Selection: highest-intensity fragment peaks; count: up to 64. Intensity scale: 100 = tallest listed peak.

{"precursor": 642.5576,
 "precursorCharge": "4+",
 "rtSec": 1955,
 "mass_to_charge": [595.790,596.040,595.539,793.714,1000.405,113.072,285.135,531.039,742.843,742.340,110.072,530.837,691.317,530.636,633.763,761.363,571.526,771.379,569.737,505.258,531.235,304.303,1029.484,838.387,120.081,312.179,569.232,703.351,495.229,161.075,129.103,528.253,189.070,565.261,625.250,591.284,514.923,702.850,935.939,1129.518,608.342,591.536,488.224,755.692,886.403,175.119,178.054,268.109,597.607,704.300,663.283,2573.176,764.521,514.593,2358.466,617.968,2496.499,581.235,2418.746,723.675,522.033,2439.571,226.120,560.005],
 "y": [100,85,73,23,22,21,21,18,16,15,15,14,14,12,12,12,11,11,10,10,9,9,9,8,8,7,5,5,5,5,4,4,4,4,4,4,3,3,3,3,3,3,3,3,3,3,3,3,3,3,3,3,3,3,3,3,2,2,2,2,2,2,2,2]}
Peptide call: GMPPQSVVC(+57.02)KPQEPGHFYSEHR
Probability correct: 0.99
Mods: carbamidomethylation on C9
Elemental formula: C112H167N33O33S2
Precursor mass error: +6.5 ppm
Share of listed intensity explained: 61%
Protein match: Angiomotin (AMOT, Q4VCS5)
Protein positions: 246-267
Order not shown by the fragments: G1-M2, P4-V7, C9-K10, P11-E13, P14-G15, S19-E20
Identified fragments:
| m/z | ion |
|---|---|
| 175.119 | y1 |
| 312.179 | y2 |
| 528.253 | y4 |
| 691.317 | y5 |
| 838.387 | y6 |
| 488.224 | y7^2+ |
| 1129.518 | y9 |
| 565.261 | y9^2+ |
| 742.340 | y12^2+ |
| 495.229 | y12^3+ |
| 886.403 | y14^2+ |
| 935.939 | y15^2+ |
| 761.363 | y19^3+ |
| 793.714 | y20^3+ |
| 595.539 | y20^4+ |
| 189.070 | b2 |
| 268.109 | b3-H2O |
| 581.235 | b6-NH3 |
| 161.075 | a2 |
| 608.342 | internal-PPQSVV |
| 110.072 | H immonium |
| 120.081 | F immonium |
| 595.790 | y20^4+ isotope |
| 596.040 | y20^4+ 2nd isotope |
| 742.843 | y12^2+ isotope |

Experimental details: The biological material was derived from Homo sapiens. The digesting enzyme was trypsin. Fragmented using HCD.